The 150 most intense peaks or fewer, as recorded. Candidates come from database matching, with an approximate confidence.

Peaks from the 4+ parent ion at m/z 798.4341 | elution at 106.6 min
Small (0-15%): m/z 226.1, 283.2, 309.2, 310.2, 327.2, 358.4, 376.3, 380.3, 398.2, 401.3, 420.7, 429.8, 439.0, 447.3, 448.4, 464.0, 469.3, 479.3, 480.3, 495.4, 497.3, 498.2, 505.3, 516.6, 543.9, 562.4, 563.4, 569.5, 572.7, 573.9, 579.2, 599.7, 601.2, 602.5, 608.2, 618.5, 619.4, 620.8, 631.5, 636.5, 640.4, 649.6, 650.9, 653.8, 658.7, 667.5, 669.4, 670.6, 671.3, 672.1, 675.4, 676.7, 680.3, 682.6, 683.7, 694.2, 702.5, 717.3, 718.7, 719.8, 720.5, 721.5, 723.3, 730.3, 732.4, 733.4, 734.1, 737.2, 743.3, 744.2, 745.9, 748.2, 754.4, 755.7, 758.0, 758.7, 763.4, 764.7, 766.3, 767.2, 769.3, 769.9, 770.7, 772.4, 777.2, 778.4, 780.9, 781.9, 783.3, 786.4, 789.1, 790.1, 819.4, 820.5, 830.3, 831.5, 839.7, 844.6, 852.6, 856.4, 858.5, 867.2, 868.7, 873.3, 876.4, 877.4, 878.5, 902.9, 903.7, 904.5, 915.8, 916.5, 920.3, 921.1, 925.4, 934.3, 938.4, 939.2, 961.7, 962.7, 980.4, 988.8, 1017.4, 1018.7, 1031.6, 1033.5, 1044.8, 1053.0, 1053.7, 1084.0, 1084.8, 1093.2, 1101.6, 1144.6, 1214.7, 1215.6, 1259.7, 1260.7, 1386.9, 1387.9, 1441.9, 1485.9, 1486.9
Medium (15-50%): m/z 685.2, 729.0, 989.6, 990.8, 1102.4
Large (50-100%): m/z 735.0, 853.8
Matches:
* [+229.1629]-QFINSGLPQTAVPATVHC[+57.0215]DHLIDAK[+229.1629] [0.99]
Modified residues: a TMT 6/10/11-plex tag on the N-terminus, carbamidomethylation on C18 and a TMT 6/10/11-plex tag on K25
Precursor mass error: +2.0 ppm
Bond coverage: 8 of 24
Measured neutral mass: 3189.707 Da
Explained peaks: 447.3 = y2; 675.4 = y4; 853.8 = y13(2+); 569.5 = y13(3+); 902.9 = y14(2+); 602.5 = y14(3+); 938.4 = y15(2+); 1101.6 = y18(2+); 735.0 = y18(3+); 618.5 = b3; 876.4 = b6; 989.6 = b7; 743.3 = b12(2+); 729.0 = y18-H2O(3+); 685.2 = b11-H2O(2+); 448.4 = y2 iso1; 619.4 = b3 iso1

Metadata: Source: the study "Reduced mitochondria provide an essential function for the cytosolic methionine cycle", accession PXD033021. The sample originates from Paratrimastix pyriformis. Sample details: material: cells; tmt channels: differential centrifugation subcellular fractions (LOPIT). enzyme=trypsin. Fragmentation was carried out by CID, with Orbitrap Fusion as the instrument. The fragment scans are low resolution (about ±0.5 m/z).